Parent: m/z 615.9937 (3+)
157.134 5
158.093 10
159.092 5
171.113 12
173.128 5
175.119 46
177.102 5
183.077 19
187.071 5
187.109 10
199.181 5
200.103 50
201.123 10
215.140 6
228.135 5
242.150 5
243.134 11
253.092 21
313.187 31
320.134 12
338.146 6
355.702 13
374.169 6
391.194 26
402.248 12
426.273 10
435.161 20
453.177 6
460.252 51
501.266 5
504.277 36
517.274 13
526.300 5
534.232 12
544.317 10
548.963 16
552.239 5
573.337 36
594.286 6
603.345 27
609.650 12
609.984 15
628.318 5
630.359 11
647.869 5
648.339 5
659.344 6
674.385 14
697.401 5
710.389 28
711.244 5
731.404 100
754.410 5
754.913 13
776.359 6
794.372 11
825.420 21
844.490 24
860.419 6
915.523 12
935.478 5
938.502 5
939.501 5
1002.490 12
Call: AQLIGFDDAALGAVLSER (confident, 99%)
PTMs: none; Molecular formula: C81H132N22O27; Theoretical neutral mass: 1844.9632 Da; Mass error: -2.1 ppm; Backbone bonds with an ion: 13 of 17; Organism: Ruegeria pomeroyi; Stretches of unproven order: A1-Q2, G5-F6, S16-E17
Fragment matches:
175.119  y1 +R
391.194  y3 +SE
504.277  y4 +L
603.345  y5 +V
674.385  y6 +A
731.404  y7 +G
844.490  y8 +L
915.523  y9 +A
200.103  b2 +AQ
313.187  b3 +L
426.273  b4 +I
630.359  b6 +GF
860.419  b8 +DD
1002.490  b10 +AA
158.093  y1-NH3
374.169  y3-NH3
183.077  b2-NH3
609.984  precursor-H2O^3
171.113  int(IG)
173.128  int(LS-CO)
187.071  int(DA)
201.123  int(LS)
228.135  int(GAV)
242.150  int(QL)
Probable co-eluting peptide: EAHDVIELLDHLGLDR [z=3] - b3 338.146, y4 460.252, b5 552.239, y5 573.337, y6 710.389, b7 794.372, y7 825.420, y8 938.502

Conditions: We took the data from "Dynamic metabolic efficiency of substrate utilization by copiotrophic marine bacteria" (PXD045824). The study's record names Alteromonas macleodii and Ruegeria pomeroyi DSS-3. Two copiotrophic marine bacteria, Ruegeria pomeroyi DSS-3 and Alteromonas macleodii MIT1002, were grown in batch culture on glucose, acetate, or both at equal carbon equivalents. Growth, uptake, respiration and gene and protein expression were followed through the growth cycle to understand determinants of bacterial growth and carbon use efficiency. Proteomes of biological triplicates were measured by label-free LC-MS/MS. Sample conditions: strain: DSS-3; material: cells; medium: acetate. Protein digestion was performed with trypsin. Measured on Orbitrap Fusion.